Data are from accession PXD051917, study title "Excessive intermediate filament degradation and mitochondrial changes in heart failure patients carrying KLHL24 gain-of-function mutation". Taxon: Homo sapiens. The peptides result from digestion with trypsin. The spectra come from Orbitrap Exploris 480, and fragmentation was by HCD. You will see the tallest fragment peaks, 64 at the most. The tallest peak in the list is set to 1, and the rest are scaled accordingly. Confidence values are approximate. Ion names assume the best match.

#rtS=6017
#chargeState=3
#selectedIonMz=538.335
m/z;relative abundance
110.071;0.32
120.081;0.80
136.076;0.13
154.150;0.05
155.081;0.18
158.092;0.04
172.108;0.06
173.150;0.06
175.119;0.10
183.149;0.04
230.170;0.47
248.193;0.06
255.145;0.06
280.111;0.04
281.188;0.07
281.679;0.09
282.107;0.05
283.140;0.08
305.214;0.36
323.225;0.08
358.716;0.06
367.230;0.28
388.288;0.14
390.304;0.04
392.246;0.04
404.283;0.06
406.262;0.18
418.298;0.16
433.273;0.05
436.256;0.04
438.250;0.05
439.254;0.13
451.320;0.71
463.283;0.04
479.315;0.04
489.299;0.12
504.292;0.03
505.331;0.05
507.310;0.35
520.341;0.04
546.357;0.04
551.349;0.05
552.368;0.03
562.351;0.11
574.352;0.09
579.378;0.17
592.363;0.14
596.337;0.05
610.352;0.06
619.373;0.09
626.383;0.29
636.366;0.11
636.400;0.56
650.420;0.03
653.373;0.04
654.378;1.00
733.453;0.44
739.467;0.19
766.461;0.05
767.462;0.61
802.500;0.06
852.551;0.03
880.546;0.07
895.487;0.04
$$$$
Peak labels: 120.08: immonium F | 155.08: PG internal | 281.68: y2-NH3^2 | 283.14: PGQ internal | 305.21: tag ion | 358.72: y4-NH3^2 | 367.23: y4^2 | 406.26: b1 | 451.32: y1 | 479.32: a2 | 489.30: b2-H2O | 507.31: b2 | 562.35: y2-NH3 | 579.38: y2 | 619.37: y3-NH3 | 626.38: a3 | 636.37: b3-H2O | 636.40: y3 | 654.38: b3 | 733.45: y4 | 739.47: a4 | 767.46: b4 | 852.55: a5 | 880.55: b5
Leading candidate: (+304.21)-TTFLLPGQK(+304.21)
Match confidence: 0.99
Modified residues: a TMTpro tag on the N-terminus and a TMTpro tag on K9
Formula: C63[13C]14H127N13[15N]4O19
Calculated monoisotopic mass: 1611.9845 Da
Cleavages seen: 8 of 8
Source protein: Rho guanine nucleotide exchange factor 10-like protein (ARHGEF10L, Q9HCE6)
Taxon: Homo sapiens
Observed mass: 1611.983 Da
Residues the ladder does not order: none